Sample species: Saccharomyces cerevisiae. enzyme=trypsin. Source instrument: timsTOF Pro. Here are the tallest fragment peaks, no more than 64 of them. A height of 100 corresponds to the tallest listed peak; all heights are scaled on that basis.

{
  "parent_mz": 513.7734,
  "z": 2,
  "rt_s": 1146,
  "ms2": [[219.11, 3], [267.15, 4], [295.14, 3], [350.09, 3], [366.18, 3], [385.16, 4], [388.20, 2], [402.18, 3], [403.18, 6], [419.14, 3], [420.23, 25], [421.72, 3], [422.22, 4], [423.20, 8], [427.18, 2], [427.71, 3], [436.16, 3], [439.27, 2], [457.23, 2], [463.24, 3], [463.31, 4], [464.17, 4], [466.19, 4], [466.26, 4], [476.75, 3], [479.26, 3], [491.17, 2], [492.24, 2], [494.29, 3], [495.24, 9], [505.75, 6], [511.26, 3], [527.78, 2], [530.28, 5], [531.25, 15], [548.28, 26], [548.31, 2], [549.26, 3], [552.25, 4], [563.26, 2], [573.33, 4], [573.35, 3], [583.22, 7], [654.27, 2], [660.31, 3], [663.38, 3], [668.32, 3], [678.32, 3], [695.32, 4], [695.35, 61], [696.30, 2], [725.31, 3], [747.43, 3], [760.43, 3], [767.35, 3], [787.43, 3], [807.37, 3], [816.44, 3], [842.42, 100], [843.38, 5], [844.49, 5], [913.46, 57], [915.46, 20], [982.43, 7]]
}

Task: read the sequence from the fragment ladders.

For the precursor at m/z 513.7734 in charge state 2+, the neutral mass is 1025.532 Da.

y ladder from the C-terminus, baseline water + proton = 19.018:
y(n) 420.23: +401.21 = a gap, left open
y(n) 548.28: +128.05 = Q
y(n) 695.35: +147.07 = F
y(n) 842.42: +147.07 = F
y(n) 913.46: +71.04 = A
Interval from the last y ion to the full peptide (MH+): 113.08 = L/I

b series (read from the N-terminus; start 1.007, a proton):
b(n) 479.26: +478.25 = a gap, left open
b(n) 767.35: +288.09 = possibly C(+57.02) + Q (order not shown)
What remains between the final b ion and the whole peptide (MH+, less water)? 241.18 = possibly K + L/I (order not shown)

Given the precursor mass, the b ion at 767.35 and the y ion at 420.23 break bonds that are 160.03 apart: C(+57.02)

Combined: LAFFQC[Carbamidomethyl]{241.18}. These steps give only the mass of each gap. L stands for leucine or isoleucine, which have the same mass.

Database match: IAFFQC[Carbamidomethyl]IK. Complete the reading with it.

The gap of 241.18 is IK, calculated 241.179.
Whole peptide: calculated 1025.537 Da, measured 1025.532.

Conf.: 0.99
Fragment assignments: y3 (420.23), y4 (548.28), y5 (695.35), y6 (842.42), y6++ (421.72), y7 (913.46), y7++ (457.23), b4 (479.26), b6 (767.35), y4-H2O (530.28), y5-NH3 (678.32), int AF (219.11), int FF-CO (267.15), int FF (295.14), int QC[Carbamidomethyl]I (402.18), int FFQ (423.20), int FQC[Carbamidomethyl] (436.16)